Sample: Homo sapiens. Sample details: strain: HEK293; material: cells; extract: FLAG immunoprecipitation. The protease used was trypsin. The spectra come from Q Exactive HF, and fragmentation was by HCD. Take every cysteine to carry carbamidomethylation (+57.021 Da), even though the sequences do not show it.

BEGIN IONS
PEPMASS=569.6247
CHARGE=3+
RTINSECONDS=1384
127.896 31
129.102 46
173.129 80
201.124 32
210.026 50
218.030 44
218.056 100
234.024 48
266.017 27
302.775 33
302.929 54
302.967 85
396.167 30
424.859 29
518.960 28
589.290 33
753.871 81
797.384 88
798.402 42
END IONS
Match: LSSLENSSNKNEKEK (prob. 0.60)
Fragment assignments: 797.384 is y14 2+, 753.871 is y13 2+, 173.129 is a2, 129.102 is y1-H2O, 589.290 is y10 2+, 201.124 is b2